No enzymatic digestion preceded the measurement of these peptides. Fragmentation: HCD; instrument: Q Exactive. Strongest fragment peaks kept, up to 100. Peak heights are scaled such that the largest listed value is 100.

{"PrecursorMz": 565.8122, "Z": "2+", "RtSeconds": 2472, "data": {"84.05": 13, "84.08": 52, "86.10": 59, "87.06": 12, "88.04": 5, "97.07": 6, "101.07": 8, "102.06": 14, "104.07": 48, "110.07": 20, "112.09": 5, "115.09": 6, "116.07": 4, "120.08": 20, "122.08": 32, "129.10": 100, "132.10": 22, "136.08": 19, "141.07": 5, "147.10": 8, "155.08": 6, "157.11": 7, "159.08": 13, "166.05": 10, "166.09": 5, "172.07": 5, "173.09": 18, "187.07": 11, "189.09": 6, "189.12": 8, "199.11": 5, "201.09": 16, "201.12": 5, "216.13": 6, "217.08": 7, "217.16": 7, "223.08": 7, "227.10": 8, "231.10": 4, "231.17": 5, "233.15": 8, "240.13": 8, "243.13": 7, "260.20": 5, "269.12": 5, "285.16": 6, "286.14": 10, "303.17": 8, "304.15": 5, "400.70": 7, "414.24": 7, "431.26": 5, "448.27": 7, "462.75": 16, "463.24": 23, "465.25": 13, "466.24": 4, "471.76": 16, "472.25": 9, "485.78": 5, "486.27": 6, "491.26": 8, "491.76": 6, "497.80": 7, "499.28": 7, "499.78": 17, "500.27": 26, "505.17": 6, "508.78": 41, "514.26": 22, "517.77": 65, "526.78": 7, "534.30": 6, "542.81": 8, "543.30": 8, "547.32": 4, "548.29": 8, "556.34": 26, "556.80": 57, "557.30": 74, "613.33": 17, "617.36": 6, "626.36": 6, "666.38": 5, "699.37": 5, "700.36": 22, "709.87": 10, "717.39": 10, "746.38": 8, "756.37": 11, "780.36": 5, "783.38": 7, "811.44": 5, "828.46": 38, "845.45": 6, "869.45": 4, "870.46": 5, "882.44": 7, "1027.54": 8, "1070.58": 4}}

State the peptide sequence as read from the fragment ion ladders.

The precursor, m/z 565.8122 with charge state 2+, has neutral mass 1129.610 Da.

y ladder as read from the C-terminus, with water plus a proton (19.018) as the base:
y1 132.10: +113.08 = L/I
y2 189.12: +57.02 = G
y3 303.17: +114.05 = N
y4 431.26: +128.09 = K
y6 617.36: +186.10 = possibly S + V
MH+ minus the last y ion: 513.26 = unidentified residues

The b series goes from the N-terminus, and its starting value is a proton (1.007):
b 514.26: +513.25 = unidentified residues
b 613.33: +99.07 = V
b 700.36: +87.03 = S
b 828.46: +128.10 = K
Gap from the last b ion to MH+ - H2O: 284.15 = possibly F + H, or Q + R

Partial sequence: <gap 513.25>VSKNGL. Mass does not tell L from I, so L stands for either.

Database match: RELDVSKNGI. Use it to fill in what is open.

Gap 513.25 -> RELD (513.255)
Calculated mass 1129.609 Da; observed 1129.610 Da.

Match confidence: 99%
Peak annotations: precursor-NH3++ = 557.30, L/I immonium = 86.10, precursor-H2O++ = 556.80, K-NH3 immonium = 84.08, b_7 = 828.46, b_9++ = 500.27, b_8-NH3++ = 463.24, y_1 = 132.10, b_6 = 700.36, b_4 = 514.26, b_5 = 613.33, b_8++ = 471.76, b_8-H2O++ = 462.75, E immonium = 102.06, E-H2O immonium = 84.05, N immonium = 87.06, y_3-NH3 = 286.14, y_3 = 303.17, y_2 = 189.12, b_9-H2O++ = 491.26, y_3-H2O = 285.16, b_9-NH3++ = 491.76, y_6 = 617.36, y_4 = 431.26, b_7-NH3 = 811.44, b_2-NH3 = 269.12, D immonium = 88.04, R-NH3 immonium = 112.09